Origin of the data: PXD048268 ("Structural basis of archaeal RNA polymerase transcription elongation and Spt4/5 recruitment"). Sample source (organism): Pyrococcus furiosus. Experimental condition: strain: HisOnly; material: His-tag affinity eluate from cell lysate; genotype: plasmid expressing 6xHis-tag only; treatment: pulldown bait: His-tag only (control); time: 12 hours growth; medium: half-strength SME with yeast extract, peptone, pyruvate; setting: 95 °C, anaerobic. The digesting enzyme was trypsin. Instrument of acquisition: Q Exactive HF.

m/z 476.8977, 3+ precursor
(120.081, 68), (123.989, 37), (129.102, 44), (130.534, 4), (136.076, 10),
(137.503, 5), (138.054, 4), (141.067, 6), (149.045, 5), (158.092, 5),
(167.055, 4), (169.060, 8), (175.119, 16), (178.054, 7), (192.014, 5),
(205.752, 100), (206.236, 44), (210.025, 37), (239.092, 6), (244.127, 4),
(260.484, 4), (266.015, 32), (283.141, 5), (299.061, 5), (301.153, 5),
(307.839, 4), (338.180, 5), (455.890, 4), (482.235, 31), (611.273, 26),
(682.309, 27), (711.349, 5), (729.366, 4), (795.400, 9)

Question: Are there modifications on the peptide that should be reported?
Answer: Negative.

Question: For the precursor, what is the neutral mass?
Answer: Using (m/z − 1.00728) × 3, the mass is 1427.671 Da.

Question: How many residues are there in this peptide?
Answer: The peptide is 13 residues long.

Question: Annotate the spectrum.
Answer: imm. F = 120.081, imm. Y = 136.076, y1-NH3 = 158.092, b2-H2O = 169.060, y1 = 175.119, y2 = 338.180, y4 = 482.235, y5 = 611.273, y6 = 682.309, b7-H2O = 729.366, y7 = 795.400

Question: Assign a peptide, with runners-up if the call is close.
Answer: EGFGDKLAEGSYR
Confidence: very high

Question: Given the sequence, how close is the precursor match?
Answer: Error +2.2 ppm vs. calculated m/z 476.8966.

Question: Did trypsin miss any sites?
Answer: Missed cleavages: 1; C-terminal to K6.